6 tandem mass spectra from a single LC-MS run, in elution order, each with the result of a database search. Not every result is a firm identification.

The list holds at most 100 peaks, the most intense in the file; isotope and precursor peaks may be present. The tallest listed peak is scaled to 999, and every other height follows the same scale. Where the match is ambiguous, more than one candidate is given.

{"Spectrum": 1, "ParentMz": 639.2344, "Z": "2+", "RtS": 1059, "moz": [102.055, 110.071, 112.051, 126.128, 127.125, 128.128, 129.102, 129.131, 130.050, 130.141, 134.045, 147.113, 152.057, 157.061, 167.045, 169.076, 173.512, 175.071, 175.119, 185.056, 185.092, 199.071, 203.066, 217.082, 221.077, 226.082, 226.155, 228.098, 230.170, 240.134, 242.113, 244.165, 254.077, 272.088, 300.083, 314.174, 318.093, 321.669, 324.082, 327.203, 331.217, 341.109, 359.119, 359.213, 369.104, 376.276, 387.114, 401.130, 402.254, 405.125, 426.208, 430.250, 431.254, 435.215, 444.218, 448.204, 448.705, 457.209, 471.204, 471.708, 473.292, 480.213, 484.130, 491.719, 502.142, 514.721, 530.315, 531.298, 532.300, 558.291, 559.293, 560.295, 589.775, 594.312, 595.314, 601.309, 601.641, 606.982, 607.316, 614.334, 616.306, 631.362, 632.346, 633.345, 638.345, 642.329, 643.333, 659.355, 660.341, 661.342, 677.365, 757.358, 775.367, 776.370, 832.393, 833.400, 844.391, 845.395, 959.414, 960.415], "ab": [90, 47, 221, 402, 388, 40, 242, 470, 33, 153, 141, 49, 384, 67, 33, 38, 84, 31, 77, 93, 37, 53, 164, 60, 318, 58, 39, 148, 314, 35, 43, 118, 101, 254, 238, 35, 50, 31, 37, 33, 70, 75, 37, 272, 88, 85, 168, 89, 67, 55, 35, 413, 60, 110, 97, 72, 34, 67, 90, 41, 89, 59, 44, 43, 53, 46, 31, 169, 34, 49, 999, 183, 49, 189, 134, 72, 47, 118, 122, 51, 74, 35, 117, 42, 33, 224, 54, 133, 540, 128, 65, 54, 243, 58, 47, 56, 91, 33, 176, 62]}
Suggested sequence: [+229.1629]-EAETDS[+79.9663]DSD
Match confidence: favoured
Not ruled out: [+229.1629]-EAETDSDS[+79.9663]D, outside chance
Protein match: U5 small nuclear ribonucleoprotein 200 kDa helicase (SNRNP200, O75643)
Residues: 2128-2136
Matched peaks (best match):
559.293,b3
660.341,b4
129.131,tag reporter
430.250,b2
126.128,tag reporter
127.125,tag reporter
221.077,y2
230.170,whole tag
359.213,b1
775.367,b5
642.329,b4-H2O
560.295,b3 13C
959.414,b7-H3PO4
531.298,a3
203.066,y2-H2O
130.141,tag reporter
134.045,y1
661.342,b4 13C
632.346,a4
844.391,b6-H3PO4
102.055,immonium E
331.217,a1
402.254,a2
960.415,b7-H3PO4 13C
217.082,int TD
431.254,b2 13C
776.370,b5 13C
405.125,y4-H3PO4
643.333,b4-H2O 13C
757.358,b5-H2O
199.071,int TD-H2O
318.093,y3-H2O
633.345,a4 13C
128.128,tag reporter
532.300,a3 13C
845.395,b6-H3PO4 13C

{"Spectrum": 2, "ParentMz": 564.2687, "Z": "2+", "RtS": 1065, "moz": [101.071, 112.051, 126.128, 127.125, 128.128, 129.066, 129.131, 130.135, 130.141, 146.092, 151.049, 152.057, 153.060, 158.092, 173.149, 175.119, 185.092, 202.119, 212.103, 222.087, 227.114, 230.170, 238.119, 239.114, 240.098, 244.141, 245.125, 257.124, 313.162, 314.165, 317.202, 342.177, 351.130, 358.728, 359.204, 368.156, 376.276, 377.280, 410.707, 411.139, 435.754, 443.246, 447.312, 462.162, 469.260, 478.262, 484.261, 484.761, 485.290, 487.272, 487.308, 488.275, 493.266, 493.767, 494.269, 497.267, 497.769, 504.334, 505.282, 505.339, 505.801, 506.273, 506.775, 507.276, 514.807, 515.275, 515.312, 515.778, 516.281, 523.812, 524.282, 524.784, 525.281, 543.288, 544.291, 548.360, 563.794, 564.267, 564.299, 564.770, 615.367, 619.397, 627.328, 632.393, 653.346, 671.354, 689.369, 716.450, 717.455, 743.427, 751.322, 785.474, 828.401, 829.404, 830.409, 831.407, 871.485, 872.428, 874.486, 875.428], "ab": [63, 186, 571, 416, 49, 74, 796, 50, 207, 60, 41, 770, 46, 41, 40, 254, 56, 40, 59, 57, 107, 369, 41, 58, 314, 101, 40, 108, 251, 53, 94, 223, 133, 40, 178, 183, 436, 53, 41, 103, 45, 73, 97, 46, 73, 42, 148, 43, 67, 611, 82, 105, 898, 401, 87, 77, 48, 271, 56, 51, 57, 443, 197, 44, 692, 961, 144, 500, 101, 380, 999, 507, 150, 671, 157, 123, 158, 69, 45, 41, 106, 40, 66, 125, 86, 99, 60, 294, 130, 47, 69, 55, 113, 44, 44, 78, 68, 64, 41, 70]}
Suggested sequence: [+229.1629]-STS[+79.9663]PSPSR
Match confidence: secure
Not ruled out: -
Modifications: a TMT 6/10/11-plex tag on the N-terminus and phosphorylation on S3
Bond coverage: 4 of 7
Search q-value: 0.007
Order not fixed by the main ion series: T2-S3, P4-S5, P6-S7
Matched peaks:
515.275,precursor-H3PO4++
129.131,tag reporter
543.288,y5
487.272,b3-H3PO4
126.128,tag reporter
515.778,precursor-H3PO4++ 13C
127.125,tag reporter
230.170,whole tag
175.119,y1
342.177,y3-NH3
130.141,tag reporter
359.204,y3
544.291,y5 13C
488.275,b3-H3PO4 13C
516.281,precursor-H3PO4++ 13C2
244.141,y2-H2O
671.354,b5-H3PO4
317.202,b1
751.322,b5-H2O
564.267,precursor++
130.135,tag reporter
128.128,tag reporter
564.770,precursor++ 13C
158.092,y1-NH3
245.125,y2-NH3

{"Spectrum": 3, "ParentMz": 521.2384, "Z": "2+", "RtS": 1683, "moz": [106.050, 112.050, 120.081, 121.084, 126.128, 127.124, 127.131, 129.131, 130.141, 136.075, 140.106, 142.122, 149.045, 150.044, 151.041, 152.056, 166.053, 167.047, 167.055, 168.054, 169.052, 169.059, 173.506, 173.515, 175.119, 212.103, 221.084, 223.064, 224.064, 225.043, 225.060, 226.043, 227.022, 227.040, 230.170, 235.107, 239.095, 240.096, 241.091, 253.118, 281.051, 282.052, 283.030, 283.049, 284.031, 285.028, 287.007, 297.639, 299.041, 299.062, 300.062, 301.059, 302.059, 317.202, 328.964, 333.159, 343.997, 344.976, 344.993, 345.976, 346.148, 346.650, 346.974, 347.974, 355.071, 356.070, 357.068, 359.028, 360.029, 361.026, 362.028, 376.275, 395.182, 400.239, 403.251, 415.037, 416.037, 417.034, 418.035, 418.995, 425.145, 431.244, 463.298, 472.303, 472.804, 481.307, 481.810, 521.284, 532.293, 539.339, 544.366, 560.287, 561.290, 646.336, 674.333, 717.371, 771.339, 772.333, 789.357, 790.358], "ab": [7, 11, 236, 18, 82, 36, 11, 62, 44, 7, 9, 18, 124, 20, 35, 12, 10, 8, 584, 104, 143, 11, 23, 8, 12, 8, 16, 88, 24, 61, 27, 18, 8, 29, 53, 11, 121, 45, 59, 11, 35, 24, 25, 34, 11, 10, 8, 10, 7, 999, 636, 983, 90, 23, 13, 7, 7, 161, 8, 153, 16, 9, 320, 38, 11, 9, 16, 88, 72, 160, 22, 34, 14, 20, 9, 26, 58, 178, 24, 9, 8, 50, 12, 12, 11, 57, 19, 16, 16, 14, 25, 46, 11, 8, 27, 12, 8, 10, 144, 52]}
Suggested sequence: [+229.1629]-SNENDFS
Match confidence: probable
Not ruled out: -
Modifications: a TMT 6/10/11-plex tag on the N-terminus
Bond coverage: 6 of 6
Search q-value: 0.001
Protein match: THUMP domain-containing protein 1 (THUMPD1, Q9NXG2)
Residues: 347-353
Order not fixed by the main ion series: none
Matched peaks:
120.081,immonium F
789.357,b5
126.128,tag reporter
129.131,tag reporter
230.170,whole tag
790.358,b5 13C
431.244,b2
560.287,b3
130.141,tag reporter
127.124,tag reporter
674.333,b4
317.202,b1
121.084,immonium F 13C
532.293,a3
127.131,tag reporter
235.107,y2-H2O
561.290,b3 13C
253.118,y2
772.333,b5-NH3
403.251,a2
646.336,a4
106.050,y1

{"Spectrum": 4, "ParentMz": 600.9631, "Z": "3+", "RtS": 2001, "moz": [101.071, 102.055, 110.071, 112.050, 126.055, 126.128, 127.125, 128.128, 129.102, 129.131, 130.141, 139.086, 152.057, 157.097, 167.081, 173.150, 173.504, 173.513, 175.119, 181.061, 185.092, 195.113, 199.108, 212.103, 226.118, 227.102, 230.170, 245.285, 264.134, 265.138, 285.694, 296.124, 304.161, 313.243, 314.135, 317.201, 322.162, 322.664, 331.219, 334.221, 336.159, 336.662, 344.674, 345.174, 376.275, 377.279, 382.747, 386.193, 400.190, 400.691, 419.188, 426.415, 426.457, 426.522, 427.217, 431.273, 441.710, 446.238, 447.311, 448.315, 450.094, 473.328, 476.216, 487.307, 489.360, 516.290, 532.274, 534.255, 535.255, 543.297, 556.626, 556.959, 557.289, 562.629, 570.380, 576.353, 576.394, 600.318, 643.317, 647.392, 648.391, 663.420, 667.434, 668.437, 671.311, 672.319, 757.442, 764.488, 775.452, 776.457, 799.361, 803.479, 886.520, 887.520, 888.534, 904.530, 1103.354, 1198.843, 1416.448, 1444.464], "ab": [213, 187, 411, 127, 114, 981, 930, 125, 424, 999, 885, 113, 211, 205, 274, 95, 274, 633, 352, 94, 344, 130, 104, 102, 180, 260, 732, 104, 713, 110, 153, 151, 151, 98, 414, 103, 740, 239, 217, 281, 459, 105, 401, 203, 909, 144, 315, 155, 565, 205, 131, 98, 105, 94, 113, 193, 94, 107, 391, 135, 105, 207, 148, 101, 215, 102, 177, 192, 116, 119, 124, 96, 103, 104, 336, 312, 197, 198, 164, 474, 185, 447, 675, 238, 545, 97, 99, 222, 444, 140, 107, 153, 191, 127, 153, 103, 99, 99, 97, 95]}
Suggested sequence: [+229.1629]-SC[+57.0215]GHQTS[+79.9663]ASSLK[+229.1629]
Match confidence: uncertain
Not ruled out: [+229.1629]-SC[+57.0215]GHQT[+79.9663]SASSLK[+229.1629], uncertain
Protein match: Ras-related GTP-binding protein C (RRAGC, Q9HB90)
Residues: 376-387
Matched peaks (best match):
129.131,tag reporter
126.128,tag reporter
127.125,tag reporter
376.275,y1
130.141,tag reporter
230.170,whole tag
400.190,b5++
671.311,b4
336.159,b4++
663.420,y4
110.071,immonium H
489.360,y2
101.071,immonium Q
400.691,b5++ 13C
576.394,y3
534.255,b3
643.317,a4
803.479,y6-H3PO4
377.279,y1 13C
128.128,tag reporter
535.255,b3 13C
799.361,b5
336.662,b4++ 13C
317.201,b1
904.530,y7-H3PO4
672.319,b4 13C
441.710,b6-H2O++

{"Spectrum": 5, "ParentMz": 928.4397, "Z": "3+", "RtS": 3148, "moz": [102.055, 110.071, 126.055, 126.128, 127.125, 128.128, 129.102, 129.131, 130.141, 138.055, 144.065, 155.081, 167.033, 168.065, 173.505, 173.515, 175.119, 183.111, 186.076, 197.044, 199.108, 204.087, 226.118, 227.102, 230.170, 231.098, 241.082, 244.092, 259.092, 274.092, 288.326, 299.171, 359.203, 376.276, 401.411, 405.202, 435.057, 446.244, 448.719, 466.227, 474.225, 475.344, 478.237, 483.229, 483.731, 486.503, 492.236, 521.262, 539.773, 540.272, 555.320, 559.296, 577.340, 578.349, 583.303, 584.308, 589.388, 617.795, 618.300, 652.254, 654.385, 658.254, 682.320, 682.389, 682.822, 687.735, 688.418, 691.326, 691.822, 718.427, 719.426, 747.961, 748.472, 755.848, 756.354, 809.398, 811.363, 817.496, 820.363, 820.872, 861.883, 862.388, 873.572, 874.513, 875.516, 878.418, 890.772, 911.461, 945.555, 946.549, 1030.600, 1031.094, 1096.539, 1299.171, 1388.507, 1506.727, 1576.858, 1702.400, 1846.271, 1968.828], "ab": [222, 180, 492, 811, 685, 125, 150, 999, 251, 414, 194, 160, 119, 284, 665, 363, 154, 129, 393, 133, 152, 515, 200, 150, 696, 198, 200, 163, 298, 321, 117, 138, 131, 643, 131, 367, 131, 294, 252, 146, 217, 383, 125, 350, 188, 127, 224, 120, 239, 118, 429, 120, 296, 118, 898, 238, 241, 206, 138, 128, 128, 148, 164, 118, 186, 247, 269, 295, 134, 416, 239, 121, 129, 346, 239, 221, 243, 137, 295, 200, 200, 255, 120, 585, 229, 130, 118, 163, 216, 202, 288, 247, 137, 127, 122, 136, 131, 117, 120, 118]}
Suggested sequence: [+229.1629]-SEHPESS[+79.9663]LSSEEETAGVENVK[+229.1629]
Match confidence: favoured
Not ruled out: [+229.1629]-SEHPESSLS[+79.9663]SEEETAGVENVK[+229.1629], outside chance; [+229.1629]-SEHPESSLSS[+79.9663]EEETAGVENVK[+229.1629], outside chance
Protein match: Receptor-type tyrosine-protein phosphatase N2 (PTPRN2, Q92932)
Residues: 428-448
Matched peaks (best match):
129.131,tag reporter
583.303,b3
126.128,tag reporter
230.170,whole tag
127.125,tag reporter
376.276,y1
874.513,y6
718.427,y4
475.344,y2
405.202,b5++
483.229,b7-H3PO4++
755.848,b12-H3PO4++
691.326,b11-H3PO4++
820.363,b13-H3PO4++
446.244,b2
448.719,b6++
130.141,tag reporter
589.388,y3
719.426,y4 13C
539.773,b8-H3PO4++
756.354,b12-H3PO4++ 13C
584.308,b3 13C
875.516,y6 13C
102.055,immonium E
809.398,b5
945.555,y7
820.872,b13-H3PO4++ 13C
483.731,b7-H3PO4++ 13C
110.071,immonium H
817.496,y5
691.822,b11-H3PO4++ 13C
878.418,b6-H2O
128.128,tag reporter
540.272,b8-H3PO4++ 13C

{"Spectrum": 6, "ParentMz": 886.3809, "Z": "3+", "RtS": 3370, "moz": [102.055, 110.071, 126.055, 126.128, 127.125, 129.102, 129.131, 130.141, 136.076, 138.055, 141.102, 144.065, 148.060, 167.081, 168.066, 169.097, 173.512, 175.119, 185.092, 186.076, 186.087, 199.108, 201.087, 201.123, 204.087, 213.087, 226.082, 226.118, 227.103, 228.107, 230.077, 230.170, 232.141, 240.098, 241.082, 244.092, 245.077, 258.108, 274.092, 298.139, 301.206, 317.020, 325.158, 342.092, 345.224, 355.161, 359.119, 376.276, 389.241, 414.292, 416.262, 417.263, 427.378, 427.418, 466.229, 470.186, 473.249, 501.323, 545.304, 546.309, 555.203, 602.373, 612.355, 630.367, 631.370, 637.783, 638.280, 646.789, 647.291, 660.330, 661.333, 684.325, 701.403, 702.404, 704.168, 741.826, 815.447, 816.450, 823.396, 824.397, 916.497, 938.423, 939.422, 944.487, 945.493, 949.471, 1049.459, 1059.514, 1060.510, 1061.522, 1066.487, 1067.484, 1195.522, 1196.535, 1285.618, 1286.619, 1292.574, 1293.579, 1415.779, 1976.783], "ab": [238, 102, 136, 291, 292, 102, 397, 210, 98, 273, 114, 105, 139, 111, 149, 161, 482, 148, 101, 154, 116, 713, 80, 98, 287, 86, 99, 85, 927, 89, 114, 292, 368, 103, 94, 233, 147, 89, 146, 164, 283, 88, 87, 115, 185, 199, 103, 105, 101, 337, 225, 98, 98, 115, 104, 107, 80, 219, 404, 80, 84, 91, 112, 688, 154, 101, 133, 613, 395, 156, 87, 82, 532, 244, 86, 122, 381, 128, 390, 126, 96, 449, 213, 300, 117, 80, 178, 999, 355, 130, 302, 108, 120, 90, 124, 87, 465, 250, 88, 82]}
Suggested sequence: [+229.1629]-AISEANEDPEPEQDY[+79.9663]DEALGR
Match confidence: probable
Not ruled out: -
Modifications: a TMT 6/10/11-plex tag on the N-terminus and phosphorylation on Y15
Bond coverage: 15 of 20
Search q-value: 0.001
Protein match: Protein O-linked-mannose beta-1,2-N-acetylglucosaminyltransferase 1 (POMGNT1, Q8WZA1)
Residues: 64-84
Order not fixed by the main ion series: P9-E10, P11-Y15
Matched peaks:
1059.514,b8
630.367,b4
701.403,b5
545.304,y5
129.131,tag reporter
815.447,b6
232.141,y2
1060.510,b8 13C
414.292,b2
944.487,b7
127.125,tag reporter
230.170,whole tag
126.128,tag reporter
301.206,b1
702.404,b5 13C
102.055,immonium E
416.262,y4
501.323,b3
130.141,tag reporter
355.161,int PEQ
345.224,y3
660.330,y6
631.370,b4 13C
175.119,y1
1061.522,b8 13C2
816.450,b6 13C
1285.618,b10
945.493,b7 13C
612.355,b4-H2O
470.186,int PEQD
359.119,int NED
417.263,y4 13C
136.076,immonium Y
916.497,a7
602.373,a4
1286.619,b10 13C
661.333,y6 13C
546.309,y5 13C

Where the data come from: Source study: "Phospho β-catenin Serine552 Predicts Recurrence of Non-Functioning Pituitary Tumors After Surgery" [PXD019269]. The specimen is from Homo sapiens. Sample conditions: material: pituitary tumour tissue; clinical group: non-functioning pituitary tumour; extract: TiO2 phosphopeptide enrichment; tmt channels: non-invasive/non-recurrent (126), invasive (127, 129), recurrent (130); fraction: bRPLC fraction 2. Proteolysis: trypsin. Acquisition: HCD on LTQ Orbitrap.